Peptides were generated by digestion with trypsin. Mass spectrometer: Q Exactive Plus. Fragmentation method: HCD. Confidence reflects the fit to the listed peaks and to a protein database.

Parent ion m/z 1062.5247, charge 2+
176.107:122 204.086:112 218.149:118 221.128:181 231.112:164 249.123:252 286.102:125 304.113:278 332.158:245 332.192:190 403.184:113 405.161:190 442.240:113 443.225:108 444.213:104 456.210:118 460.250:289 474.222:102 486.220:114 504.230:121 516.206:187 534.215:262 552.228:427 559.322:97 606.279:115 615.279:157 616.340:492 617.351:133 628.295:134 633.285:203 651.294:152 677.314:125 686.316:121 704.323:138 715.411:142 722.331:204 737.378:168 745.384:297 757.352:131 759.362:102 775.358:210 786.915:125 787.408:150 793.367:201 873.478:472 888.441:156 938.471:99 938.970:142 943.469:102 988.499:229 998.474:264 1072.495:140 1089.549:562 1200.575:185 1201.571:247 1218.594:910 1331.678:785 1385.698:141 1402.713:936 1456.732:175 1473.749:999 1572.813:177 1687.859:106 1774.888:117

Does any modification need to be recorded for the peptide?
No.

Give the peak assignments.
218.149 (y2), 332.192 (y3), 460.250 (y4), 559.322 (y5), 616.340 (y6), 745.384 (y7), 873.478 (y8), 988.499 (y9), 1089.549 (y10), 1218.594 (y11), 1331.678 (y12), 1402.713 (y13), 1473.749 (y14), 737.378 (y14 2+), 1572.813 (y15), 786.915 (y15 2+), 1687.859 (y16), 1774.888 (y17), 938.471 (y18 2+), 249.123 (b2), 552.228 (b5), 651.294 (b6), 722.331 (b7), 793.367 (b8), 442.240 (y4-H2O), 443.225 (y4-NH3), 1200.575 (y11-H2O), 1201.571 (y11-NH3), 1385.698 (y13-NH3), 1456.732 (y14-NH3), 231.112 (b2-H2O), 332.158 (b3-H2O), 534.215 (b5-H2O), 633.285 (b6-H2O), 704.323 (b7-H2O), 775.358 (b8-H2O), 888.441 (b9-H2O), 221.128 (a2), 286.102 (internal-TSD-H2O), 304.113 (internal-TSD), 403.184 (internal-TSDV), 405.161 (internal-TTSD), 474.222 (internal-ETDK), 938.970 (y18 2+ isotope)

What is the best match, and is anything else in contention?
FTTSDVAAIETDKEGVQNAK (prob. 99%)

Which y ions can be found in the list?
y2, y3, y4, y5, y6, y7, y8, y9, y10, y11, y12, y13, y14, y15, y16, y17 and y18.